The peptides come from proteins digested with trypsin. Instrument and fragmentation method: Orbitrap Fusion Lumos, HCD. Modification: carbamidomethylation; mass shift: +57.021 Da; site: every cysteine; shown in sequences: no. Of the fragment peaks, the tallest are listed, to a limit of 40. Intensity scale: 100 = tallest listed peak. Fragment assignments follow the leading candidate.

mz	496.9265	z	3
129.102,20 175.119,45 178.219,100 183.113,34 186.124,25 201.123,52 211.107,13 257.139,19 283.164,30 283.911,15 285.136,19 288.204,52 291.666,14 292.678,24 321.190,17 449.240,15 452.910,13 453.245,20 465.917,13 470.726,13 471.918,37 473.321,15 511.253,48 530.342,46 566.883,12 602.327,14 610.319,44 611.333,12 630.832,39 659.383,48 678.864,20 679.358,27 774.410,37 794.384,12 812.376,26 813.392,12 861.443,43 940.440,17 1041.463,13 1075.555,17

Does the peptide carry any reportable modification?
Yes; a diglycine remnant of ubiquitin on K10.

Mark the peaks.
| m/z | ion |
|---|---|
| 175.12 | y1 +R |
| 288.20 | y2 +L |
| 530.34 | y3 +K(gg) |
| 659.38 | y4 +E |
| 774.41 | y5 +D |
| 861.44 | y6 +S |
| 602.33 | y9^2 +KDV |
| 630.83 | y10^2 +G |
| 321.19 | y4-18^2 |
| 211.11 | b2-18 |
| 511.25 | b5-18 |
| 610.32 | b6-18 |
| 812.38 | b8-18 |
| 201.12 | a2 |
| 186.12 | internal GK |

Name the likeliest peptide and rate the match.
EVGKDVSDEK(gg)LR
Certainty: high, 99%
Alternatives: none close

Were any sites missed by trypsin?
1: after K4.

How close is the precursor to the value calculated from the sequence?
Calculated m/z 496.9266 implies an error of -0.2 ppm.